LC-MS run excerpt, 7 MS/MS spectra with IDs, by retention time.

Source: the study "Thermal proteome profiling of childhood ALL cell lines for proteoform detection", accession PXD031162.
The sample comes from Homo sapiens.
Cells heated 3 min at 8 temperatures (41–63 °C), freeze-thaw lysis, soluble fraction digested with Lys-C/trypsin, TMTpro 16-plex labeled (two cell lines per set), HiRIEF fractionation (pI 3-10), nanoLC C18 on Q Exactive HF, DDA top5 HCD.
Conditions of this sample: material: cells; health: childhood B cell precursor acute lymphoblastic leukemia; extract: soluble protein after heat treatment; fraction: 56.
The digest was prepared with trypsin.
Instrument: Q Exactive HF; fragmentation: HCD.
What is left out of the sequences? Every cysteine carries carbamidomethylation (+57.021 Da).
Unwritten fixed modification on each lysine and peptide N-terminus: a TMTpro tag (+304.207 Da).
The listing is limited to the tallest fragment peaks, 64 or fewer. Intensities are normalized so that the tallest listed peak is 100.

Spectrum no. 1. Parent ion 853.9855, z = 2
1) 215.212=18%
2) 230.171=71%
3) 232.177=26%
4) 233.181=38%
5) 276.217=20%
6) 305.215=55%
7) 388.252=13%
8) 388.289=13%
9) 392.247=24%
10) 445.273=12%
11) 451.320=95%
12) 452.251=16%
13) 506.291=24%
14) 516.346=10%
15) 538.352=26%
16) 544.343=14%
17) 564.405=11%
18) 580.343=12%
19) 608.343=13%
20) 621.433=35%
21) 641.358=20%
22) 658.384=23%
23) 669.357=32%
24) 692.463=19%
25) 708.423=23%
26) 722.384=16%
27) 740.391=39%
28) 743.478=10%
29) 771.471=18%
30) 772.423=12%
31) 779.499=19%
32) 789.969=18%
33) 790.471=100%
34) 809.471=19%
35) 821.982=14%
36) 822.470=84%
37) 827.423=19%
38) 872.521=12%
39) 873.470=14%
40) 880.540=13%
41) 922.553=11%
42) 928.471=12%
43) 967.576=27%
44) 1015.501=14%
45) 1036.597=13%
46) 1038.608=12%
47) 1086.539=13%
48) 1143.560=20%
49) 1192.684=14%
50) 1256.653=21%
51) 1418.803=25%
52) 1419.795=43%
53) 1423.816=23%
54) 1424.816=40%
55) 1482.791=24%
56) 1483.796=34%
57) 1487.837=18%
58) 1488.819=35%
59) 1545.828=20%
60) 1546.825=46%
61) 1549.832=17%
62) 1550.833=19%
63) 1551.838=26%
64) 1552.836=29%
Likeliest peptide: SNYASTSAGLK (very high, 99%)
Bonds covered: 10 of 10
Source protein: BRISC complex subunit Abraxas 2 (ABRAXAS2, Q15018)
Position in protein: 340-350
Fragment matches:
1) 215.212=18% unassigned
2) 230.171=71% unassigned
3) 232.177=26% unassigned
4) 233.181=38% unassigned
5) 276.217=20% unassigned
6) 305.215=55% cleaved tag
7) 388.252=13% unassigned
8) 388.289=13% unassigned
9) 392.247=24% b1
10) 445.273=12% unassigned
11) 451.320=95% y1
12) 452.251=16% unassigned
13) 506.291=24% b2
14) 516.346=10% unassigned
15) 538.352=26% unassigned
16) 544.343=14% unassigned
17) 564.405=11% y2
18) 580.343=12% unassigned
19) 608.343=13% unassigned
20) 621.433=35% y3
21) 641.358=20% a3
22) 658.384=23% unassigned
23) 669.357=32% b3
24) 692.463=19% y4
25) 708.423=23% unassigned
26) 722.384=16% b4-H2O
27) 740.391=39% b4
28) 743.478=10% unassigned
29) 771.471=18% unassigned
30) 772.423=12% unassigned
31) 779.499=19% y5
32) 789.969=18% unassigned
33) 790.471=100% unassigned
34) 809.471=19% unassigned
35) 821.982=14% unassigned
36) 822.470=84% unassigned
37) 827.423=19% b5
38) 872.521=12% unassigned
39) 873.470=14% unassigned
40) 880.540=13% y6
41) 922.553=11% unassigned
42) 928.471=12% b6
43) 967.576=27% y7
44) 1015.501=14% b7
45) 1036.597=13% unassigned
46) 1038.608=12% y8
47) 1086.539=13% b8
48) 1143.560=20% b9
49) 1192.684=14% unassigned
50) 1256.653=21% b10
51) 1418.803=25% unassigned
52) 1419.795=43% unassigned
53) 1423.816=23% unassigned
54) 1424.816=40% unassigned
55) 1482.791=24% unassigned
56) 1483.796=34% unassigned
57) 1487.837=18% unassigned
58) 1488.819=35% unassigned
59) 1545.828=20% unassigned
60) 1546.825=46% unassigned
61) 1549.832=17% unassigned
62) 1550.833=19% unassigned
63) 1551.838=26% unassigned
64) 1552.836=29% unassigned

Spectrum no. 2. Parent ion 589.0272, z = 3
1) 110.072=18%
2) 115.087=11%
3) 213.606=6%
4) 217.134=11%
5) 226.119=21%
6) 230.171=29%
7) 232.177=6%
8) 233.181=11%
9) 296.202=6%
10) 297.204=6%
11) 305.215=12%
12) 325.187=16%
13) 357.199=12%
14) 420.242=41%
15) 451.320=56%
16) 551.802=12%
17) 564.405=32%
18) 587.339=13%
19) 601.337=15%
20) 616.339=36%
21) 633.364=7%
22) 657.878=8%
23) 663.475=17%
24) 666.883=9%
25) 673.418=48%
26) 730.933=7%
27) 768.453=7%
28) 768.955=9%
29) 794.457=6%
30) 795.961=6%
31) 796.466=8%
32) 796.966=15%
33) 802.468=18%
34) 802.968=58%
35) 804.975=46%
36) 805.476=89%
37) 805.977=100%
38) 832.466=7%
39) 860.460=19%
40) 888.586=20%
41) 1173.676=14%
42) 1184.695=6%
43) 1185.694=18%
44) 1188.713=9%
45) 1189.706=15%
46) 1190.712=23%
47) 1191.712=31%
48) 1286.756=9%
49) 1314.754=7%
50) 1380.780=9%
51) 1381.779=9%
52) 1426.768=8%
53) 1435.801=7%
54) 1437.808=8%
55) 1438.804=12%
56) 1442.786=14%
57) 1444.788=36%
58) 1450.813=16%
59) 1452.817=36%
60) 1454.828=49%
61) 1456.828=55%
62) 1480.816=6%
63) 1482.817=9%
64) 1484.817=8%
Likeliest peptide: DGRPFPQVIK (very high, 99%)
Bonds covered: 6 of 9
Source protein: Fructose-bisphosphate aldolase A (ALDOA, P04075)
Position in protein: 90-99
Fragment matches:
1) 110.072=18% unassigned
2) 115.087=11% unassigned
3) 213.606=6% unassigned
4) 217.134=11% unassigned
5) 226.119=21% unassigned
6) 230.171=29% unassigned
7) 232.177=6% unassigned
8) 233.181=11% unassigned
9) 296.202=6% unassigned
10) 297.204=6% unassigned
11) 305.215=12% cleaved tag
12) 325.187=16% internal PQV
13) 357.199=12% b4-NH3^2
14) 420.242=41% b1
15) 451.320=56% y1
16) 551.802=12% b7^2
17) 564.405=32% y2
18) 587.339=13% unassigned
19) 601.337=15% b8^2
20) 616.339=36% b3-NH3
21) 633.364=7% b3
22) 657.878=8% b9^2
23) 663.475=17% y3
24) 666.883=9% unassigned
25) 673.418=48% y9^2
26) 730.933=7% unassigned
27) 768.453=7% unassigned
28) 768.955=9% unassigned
29) 794.457=6% unassigned
30) 795.961=6% unassigned
31) 796.466=8% unassigned
32) 796.966=15% unassigned
33) 802.468=18% unassigned
34) 802.968=58% unassigned
35) 804.975=46% unassigned
36) 805.476=89% unassigned
37) 805.977=100% unassigned
38) 832.466=7% unassigned
39) 860.460=19% b5-NH3
40) 888.586=20% y5
41) 1173.676=14% unassigned
42) 1184.695=6% unassigned
43) 1185.694=18% unassigned
44) 1188.713=9% unassigned
45) 1189.706=15% unassigned
46) 1190.712=23% unassigned
47) 1191.712=31% unassigned
48) 1286.756=9% a9
49) 1314.754=7% b9
50) 1380.780=9% unassigned
51) 1381.779=9% unassigned
52) 1426.768=8% unassigned
53) 1435.801=7% unassigned
54) 1437.808=8% unassigned
55) 1438.804=12% unassigned
56) 1442.786=14% unassigned
57) 1444.788=36% unassigned
58) 1450.813=16% unassigned
59) 1452.817=36% unassigned
60) 1454.828=49% unassigned
61) 1456.828=55% unassigned
62) 1480.816=6% unassigned
63) 1482.817=9% unassigned
64) 1484.817=8% unassigned

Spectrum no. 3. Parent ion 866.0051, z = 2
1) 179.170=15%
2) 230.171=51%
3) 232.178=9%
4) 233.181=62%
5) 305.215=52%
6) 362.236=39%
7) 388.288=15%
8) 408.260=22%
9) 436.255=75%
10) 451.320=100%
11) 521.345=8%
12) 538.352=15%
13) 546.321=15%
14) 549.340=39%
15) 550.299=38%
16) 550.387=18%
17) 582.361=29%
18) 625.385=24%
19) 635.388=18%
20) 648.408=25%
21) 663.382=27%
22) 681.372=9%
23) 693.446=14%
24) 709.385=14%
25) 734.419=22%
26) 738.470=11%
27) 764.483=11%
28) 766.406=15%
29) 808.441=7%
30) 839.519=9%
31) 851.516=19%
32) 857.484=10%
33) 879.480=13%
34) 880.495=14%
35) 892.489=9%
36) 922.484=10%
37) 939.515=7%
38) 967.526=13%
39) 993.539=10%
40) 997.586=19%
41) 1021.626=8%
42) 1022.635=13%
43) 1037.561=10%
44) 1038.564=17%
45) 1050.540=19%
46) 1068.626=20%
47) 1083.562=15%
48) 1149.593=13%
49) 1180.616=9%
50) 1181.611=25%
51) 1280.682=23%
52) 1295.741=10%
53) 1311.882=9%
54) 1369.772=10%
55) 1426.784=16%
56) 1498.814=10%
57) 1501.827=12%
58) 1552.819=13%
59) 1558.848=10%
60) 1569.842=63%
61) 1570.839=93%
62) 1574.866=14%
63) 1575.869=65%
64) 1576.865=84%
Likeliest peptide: MNIAGTTLSSK (very high, 99%)
Bonds covered: 9 of 10
Source protein: T-complex protein 1 subunit beta (CCT2, P78371)
Position in protein: 160-170
Fragment matches:
1) 179.170=15% unassigned
2) 230.171=51% unassigned
3) 232.178=9% unassigned
4) 233.181=62% unassigned
5) 305.215=52% cleaved tag
6) 362.236=39% unassigned
7) 388.288=15% unassigned
8) 408.260=22% a1
9) 436.255=75% b1
10) 451.320=100% y1
11) 521.345=8% unassigned
12) 538.352=15% y2
13) 546.321=15% unassigned
14) 549.340=39% unassigned
15) 550.299=38% b2
16) 550.387=18% unassigned
17) 582.361=29% unassigned
18) 625.385=24% y3
19) 635.388=18% a3
20) 648.408=25% unassigned
21) 663.382=27% b3
22) 681.372=9% unassigned
23) 693.446=14% unassigned
24) 709.385=14% unassigned
25) 734.419=22% b4
26) 738.470=11% y4
27) 764.483=11% unassigned
28) 766.406=15% unassigned
29) 808.441=7% unassigned
30) 839.519=9% y5
31) 851.516=19% unassigned
32) 857.484=10% precursor-NH3^2
33) 879.480=13% unassigned
34) 880.495=14% unassigned
35) 892.489=9% b6
36) 922.484=10% unassigned
37) 939.515=7% unassigned
38) 967.526=13% unassigned
39) 993.539=10% b7
40) 997.586=19% y7
41) 1021.626=8% unassigned
42) 1022.635=13% unassigned
43) 1037.561=10% unassigned
44) 1038.564=17% unassigned
45) 1050.540=19% unassigned
46) 1068.626=20% y8
47) 1083.562=15% unassigned
48) 1149.593=13% unassigned
49) 1180.616=9% unassigned
50) 1181.611=25% unassigned
51) 1280.682=23% b10
52) 1295.741=10% y10
53) 1311.882=9% unassigned
54) 1369.772=10% unassigned
55) 1426.784=16% unassigned
56) 1498.814=10% unassigned
57) 1501.827=12% unassigned
58) 1552.819=13% unassigned
59) 1558.848=10% unassigned
60) 1569.842=63% unassigned
61) 1570.839=93% unassigned
62) 1574.866=14% unassigned
63) 1575.869=65% unassigned
64) 1576.865=84% unassigned

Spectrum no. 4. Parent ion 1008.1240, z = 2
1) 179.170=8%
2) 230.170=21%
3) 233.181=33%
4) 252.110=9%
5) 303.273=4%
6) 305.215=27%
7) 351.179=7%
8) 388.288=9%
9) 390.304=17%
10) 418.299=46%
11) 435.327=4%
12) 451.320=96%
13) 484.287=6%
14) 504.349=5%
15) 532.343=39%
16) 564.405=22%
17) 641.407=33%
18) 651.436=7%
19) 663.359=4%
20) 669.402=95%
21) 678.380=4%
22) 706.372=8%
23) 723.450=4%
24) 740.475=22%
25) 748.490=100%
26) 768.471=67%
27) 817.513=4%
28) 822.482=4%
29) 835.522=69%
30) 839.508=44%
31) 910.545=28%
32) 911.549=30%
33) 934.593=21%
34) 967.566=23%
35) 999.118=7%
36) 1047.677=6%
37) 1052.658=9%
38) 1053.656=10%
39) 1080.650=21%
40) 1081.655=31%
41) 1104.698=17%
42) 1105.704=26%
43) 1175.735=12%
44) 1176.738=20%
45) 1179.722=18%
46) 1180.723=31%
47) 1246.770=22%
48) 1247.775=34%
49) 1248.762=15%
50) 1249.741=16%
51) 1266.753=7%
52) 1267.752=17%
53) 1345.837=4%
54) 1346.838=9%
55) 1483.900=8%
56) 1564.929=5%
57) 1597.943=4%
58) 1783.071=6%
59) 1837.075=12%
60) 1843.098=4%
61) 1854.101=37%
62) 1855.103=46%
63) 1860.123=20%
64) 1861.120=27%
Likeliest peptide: LNHVAAGLVSPSLK as its M+1 isotope (very high, 99%)
Bonds covered: 13 of 13
Source protein: Serine/arginine-rich splicing factor 11 (SRSF11, Q05519)
Position in protein: 198-211
Fragment matches:
1) 179.170=8% unassigned
2) 230.170=21% unassigned
3) 233.181=33% unassigned
4) 252.110=9% internal NH
5) 303.273=4% unassigned
6) 305.215=27% cleaved tag
7) 351.179=7% internal NHV
8) 388.288=9% unassigned
9) 390.304=17% a1
10) 418.299=46% b1
11) 435.327=4% unassigned
12) 451.320=96% y1
13) 484.287=6% b7^2
14) 504.349=5% a2
15) 532.343=39% b2
16) 564.405=22% y2
17) 641.407=33% a3
18) 651.436=7% y3
19) 663.359=4% unassigned
20) 669.402=95% b3
21) 678.380=4% unassigned
22) 706.372=8% unassigned
23) 723.450=4% unassigned
24) 740.475=22% a4
25) 748.490=100% y4
26) 768.471=67% b4
27) 817.513=4% y5-H2O
28) 822.482=4% b5-NH3
29) 835.522=69% y5
30) 839.508=44% b5
31) 910.545=28% b6
32) 911.549=30% b6 iso1
33) 934.593=21% y6
34) 967.566=23% b7
35) 999.118=7% unassigned
36) 1047.677=6% y7
37) 1052.658=9% a8
38) 1053.656=10% a8 iso1
39) 1080.650=21% b8
40) 1081.655=31% b8 iso1
41) 1104.698=17% y8
42) 1105.704=26% y8 iso1
43) 1175.735=12% y9
44) 1176.738=20% y9 iso1
45) 1179.722=18% b9
46) 1180.723=31% b9 iso1
47) 1246.770=22% y10
48) 1247.775=34% y10 iso1
49) 1248.762=15% unassigned
50) 1249.741=16% unassigned
51) 1266.753=7% b10
52) 1267.752=17% b10 iso1
53) 1345.837=4% y11
54) 1346.838=9% y11 iso1
55) 1483.900=8% unassigned
56) 1564.929=5% unassigned
57) 1597.943=4% unassigned
58) 1783.071=6% unassigned
59) 1837.075=12% unassigned
60) 1843.098=4% unassigned
61) 1854.101=37% unassigned
62) 1855.103=46% unassigned
63) 1860.123=20% unassigned
64) 1861.120=27% unassigned

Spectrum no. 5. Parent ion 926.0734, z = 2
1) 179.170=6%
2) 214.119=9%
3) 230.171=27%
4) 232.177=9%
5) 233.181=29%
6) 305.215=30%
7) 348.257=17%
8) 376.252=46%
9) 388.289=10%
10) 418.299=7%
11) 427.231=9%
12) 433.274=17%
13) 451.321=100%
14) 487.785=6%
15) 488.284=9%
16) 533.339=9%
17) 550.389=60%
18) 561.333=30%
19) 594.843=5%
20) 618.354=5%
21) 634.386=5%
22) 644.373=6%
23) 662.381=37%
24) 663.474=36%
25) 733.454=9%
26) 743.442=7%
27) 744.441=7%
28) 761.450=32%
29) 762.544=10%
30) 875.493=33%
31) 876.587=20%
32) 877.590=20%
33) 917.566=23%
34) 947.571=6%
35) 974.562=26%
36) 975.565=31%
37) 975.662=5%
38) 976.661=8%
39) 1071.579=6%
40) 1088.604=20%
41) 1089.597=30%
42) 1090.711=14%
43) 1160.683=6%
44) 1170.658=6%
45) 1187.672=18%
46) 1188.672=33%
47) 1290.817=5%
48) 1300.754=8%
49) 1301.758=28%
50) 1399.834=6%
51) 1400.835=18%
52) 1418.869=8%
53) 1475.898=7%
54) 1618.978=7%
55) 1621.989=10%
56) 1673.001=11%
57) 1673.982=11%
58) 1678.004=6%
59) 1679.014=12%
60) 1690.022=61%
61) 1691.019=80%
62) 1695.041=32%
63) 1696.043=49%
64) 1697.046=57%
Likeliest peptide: AGQTVNVNVIVK as its M+1 isotope (very high, 99%)
Bonds covered: 11 of 11
Source protein: Claspin (CLSPN, Q9HAW4)
Position in protein: 547-558
Fragment matches:
1) 179.170=6% unassigned
2) 214.119=9% internal VN
3) 230.171=27% unassigned
4) 232.177=9% unassigned
5) 233.181=29% unassigned
6) 305.215=30% cleaved tag
7) 348.257=17% a1
8) 376.252=46% b1
9) 388.289=10% unassigned
10) 418.299=7% unassigned
11) 427.231=9% internal VNVN
12) 433.274=17% b2
13) 451.321=100% y1
14) 487.785=6% unassigned
15) 488.284=9% unassigned
16) 533.339=9% a3
17) 550.389=60% y2
18) 561.333=30% b3
19) 594.843=5% unassigned
20) 618.354=5% unassigned
21) 634.386=5% a4
22) 644.373=6% b4-H2O
23) 662.381=37% b4
24) 663.474=36% y3
25) 733.454=9% a5
26) 743.442=7% b5-H2O
27) 744.441=7% b5-H2O iso1
28) 761.450=32% b5
29) 762.544=10% y4
30) 875.493=33% b6
31) 876.587=20% y5
32) 877.590=20% y5 iso1
33) 917.566=23% unassigned
34) 947.571=6% unassigned
35) 974.562=26% b7
36) 975.565=31% b7 iso1
37) 975.662=5% y6
38) 976.661=8% y6 iso1
39) 1071.579=6% b8-NH3
40) 1088.604=20% b8
41) 1089.597=30% unassigned
42) 1090.711=14% unassigned
43) 1160.683=6% unassigned
44) 1170.658=6% unassigned
45) 1187.672=18% b9
46) 1188.672=33% b9 iso1
47) 1290.817=5% unassigned
48) 1300.754=8% b10
49) 1301.758=28% b10 iso1
50) 1399.834=6% b11
51) 1400.835=18% y10-NH3
52) 1418.869=8% unassigned
53) 1475.898=7% unassigned
54) 1618.978=7% unassigned
55) 1621.989=10% unassigned
56) 1673.001=11% unassigned
57) 1673.982=11% unassigned
58) 1678.004=6% unassigned
59) 1679.014=12% unassigned
60) 1690.022=61% unassigned
61) 1691.019=80% unassigned
62) 1695.041=32% unassigned
63) 1696.043=49% unassigned
64) 1697.046=57% unassigned

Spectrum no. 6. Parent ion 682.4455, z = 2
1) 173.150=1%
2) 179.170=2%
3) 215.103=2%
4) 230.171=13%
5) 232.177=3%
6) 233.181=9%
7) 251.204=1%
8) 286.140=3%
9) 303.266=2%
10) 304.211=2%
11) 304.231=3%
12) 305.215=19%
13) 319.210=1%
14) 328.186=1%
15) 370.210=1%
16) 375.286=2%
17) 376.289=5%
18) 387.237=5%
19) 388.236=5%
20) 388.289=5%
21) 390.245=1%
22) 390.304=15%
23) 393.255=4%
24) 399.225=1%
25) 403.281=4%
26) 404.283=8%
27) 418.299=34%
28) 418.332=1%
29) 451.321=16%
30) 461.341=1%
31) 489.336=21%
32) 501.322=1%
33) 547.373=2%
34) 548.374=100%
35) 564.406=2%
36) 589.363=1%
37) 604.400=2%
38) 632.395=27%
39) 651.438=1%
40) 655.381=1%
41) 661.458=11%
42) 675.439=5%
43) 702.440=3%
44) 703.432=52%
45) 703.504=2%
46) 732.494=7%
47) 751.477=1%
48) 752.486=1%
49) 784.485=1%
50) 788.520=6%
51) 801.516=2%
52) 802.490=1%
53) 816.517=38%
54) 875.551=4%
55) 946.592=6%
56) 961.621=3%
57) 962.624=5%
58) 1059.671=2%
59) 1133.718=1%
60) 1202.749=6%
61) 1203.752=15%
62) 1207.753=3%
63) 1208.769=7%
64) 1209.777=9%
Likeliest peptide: LAE[Methyl]ALPK (high, 90%)
Bonds covered: 6 of 6
Source protein: Transcription factor BTF3 (BTF3, P20290)
Position in protein: 165-171
Fragment matches:
1) 173.150=1% unassigned
2) 179.170=2% unassigned
3) 215.103=2% internal AE[Methyl]
4) 230.171=13% unassigned
5) 232.177=3% unassigned
6) 233.181=9% unassigned
7) 251.204=1% unassigned
8) 286.140=3% internal AE[Methyl]A
9) 303.266=2% unassigned
10) 304.211=2% unassigned
11) 304.231=3% unassigned
12) 305.215=19% cleaved tag
13) 319.210=1% unassigned
14) 328.186=1% internal E[Methyl]AL
15) 370.210=1% unassigned
16) 375.286=2% unassigned
17) 376.289=5% unassigned
18) 387.237=5% unassigned
19) 388.236=5% unassigned
20) 388.289=5% unassigned
21) 390.245=1% unassigned
22) 390.304=15% a1
23) 393.255=4% unassigned
24) 399.225=1% internal AE[Methyl]AL
25) 403.281=4% unassigned
26) 404.283=8% unassigned
27) 418.299=34% b1
28) 418.332=1% unassigned
29) 451.321=16% y1
30) 461.341=1% a2
31) 489.336=21% b2
32) 501.322=1% unassigned
33) 547.373=2% unassigned
34) 548.374=100% y2
35) 564.406=2% unassigned
36) 589.363=1% unassigned
37) 604.400=2% a3
38) 632.395=27% b3
39) 651.438=1% unassigned
40) 655.381=1% unassigned
41) 661.458=11% y3
42) 675.439=5% a4
43) 702.440=3% unassigned
44) 703.432=52% b4
45) 703.504=2% unassigned
46) 732.494=7% y4
47) 751.477=1% unassigned
48) 752.486=1% unassigned
49) 784.485=1% unassigned
50) 788.520=6% a5
51) 801.516=2% unassigned
52) 802.490=1% unassigned
53) 816.517=38% b5
54) 875.551=4% y5
55) 946.592=6% y6
56) 961.621=3% unassigned
57) 962.624=5% unassigned
58) 1059.671=2% unassigned
59) 1133.718=1% unassigned
60) 1202.749=6% unassigned
61) 1203.752=15% unassigned
62) 1207.753=3% unassigned
63) 1208.769=7% unassigned
64) 1209.777=9% unassigned

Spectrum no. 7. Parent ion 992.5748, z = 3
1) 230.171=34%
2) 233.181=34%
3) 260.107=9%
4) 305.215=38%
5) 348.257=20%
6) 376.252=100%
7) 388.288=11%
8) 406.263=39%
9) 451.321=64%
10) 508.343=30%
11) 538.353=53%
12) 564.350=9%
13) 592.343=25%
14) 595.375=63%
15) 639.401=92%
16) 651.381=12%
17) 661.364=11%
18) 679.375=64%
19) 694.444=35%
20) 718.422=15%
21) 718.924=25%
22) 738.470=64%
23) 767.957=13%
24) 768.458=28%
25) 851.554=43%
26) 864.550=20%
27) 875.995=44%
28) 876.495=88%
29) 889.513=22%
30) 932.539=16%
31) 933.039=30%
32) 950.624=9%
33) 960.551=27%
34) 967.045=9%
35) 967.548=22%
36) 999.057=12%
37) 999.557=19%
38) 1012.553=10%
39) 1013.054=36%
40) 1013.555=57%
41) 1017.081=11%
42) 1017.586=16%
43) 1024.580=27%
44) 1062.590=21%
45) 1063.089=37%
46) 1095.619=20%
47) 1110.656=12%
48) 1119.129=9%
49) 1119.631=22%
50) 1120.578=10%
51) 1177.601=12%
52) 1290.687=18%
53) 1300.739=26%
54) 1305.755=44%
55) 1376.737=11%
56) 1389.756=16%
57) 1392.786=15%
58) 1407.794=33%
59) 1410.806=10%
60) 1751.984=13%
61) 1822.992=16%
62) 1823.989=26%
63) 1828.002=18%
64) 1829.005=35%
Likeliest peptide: APPVRPQNSLAVTDICVIVTSK as its M+2 isotope (high, 90%) or APPVRPQN[Deamidated]SLAVTDICVIVTSK as its M+1 isotope (very low, 5%)
The 1 Da shift has two readings: isotope or deamidation.
Bonds covered: 11 of 21
Source protein: DENN domain-containing protein 4C (DENND4C, Q5VZ89)
Position in protein: 146-167
Fragment matches (top candidate):
1) 230.171=34% unassigned
2) 233.181=34% unassigned
3) 260.107=9% unassigned
4) 305.215=38% cleaved tag
5) 348.257=20% a1
6) 376.252=100% b1
7) 388.288=11% unassigned
8) 406.263=39% unassigned
9) 451.321=64% y1
10) 508.343=30% unassigned
11) 538.353=53% y2
12) 564.350=9% unassigned
13) 592.343=25% unassigned
14) 595.375=63% unassigned
15) 639.401=92% y3
16) 651.381=12% unassigned
17) 661.364=11% unassigned
18) 679.375=64% unassigned
19) 694.444=35% unassigned
20) 718.422=15% b11^2
21) 718.924=25% b11^2 iso1
22) 738.470=64% y4
23) 767.957=13% b12^2
24) 768.458=28% b12^2 iso1
25) 851.554=43% y5
26) 864.550=20% unassigned
27) 875.995=44% b14^2
28) 876.495=88% b14^2 iso1
29) 889.513=22% unassigned
30) 932.539=16% b15^2
31) 933.039=30% b15^2 iso1
32) 950.624=9% y6
33) 960.551=27% unassigned
34) 967.045=9% unassigned
35) 967.548=22% unassigned
36) 999.057=12% unassigned
37) 999.557=19% unassigned
38) 1012.553=10% b16^2
39) 1013.054=36% b16^2 iso1
40) 1013.555=57% b16^2 iso2
41) 1017.081=11% unassigned
42) 1017.586=16% unassigned
43) 1024.580=27% unassigned
44) 1062.590=21% unassigned
45) 1063.089=37% unassigned
46) 1095.619=20% unassigned
47) 1110.656=12% y7
48) 1119.129=9% unassigned
49) 1119.631=22% unassigned
50) 1120.578=10% unassigned
51) 1177.601=12% unassigned
52) 1290.687=18% unassigned
53) 1300.739=26% unassigned
54) 1305.755=44% unassigned
55) 1376.737=11% unassigned
56) 1389.756=16% unassigned
57) 1392.786=15% unassigned
58) 1407.794=33% unassigned
59) 1410.806=10% unassigned
60) 1751.984=13% unassigned
61) 1822.992=16% unassigned
62) 1823.989=26% unassigned
63) 1828.002=18% unassigned
64) 1829.005=35% unassigned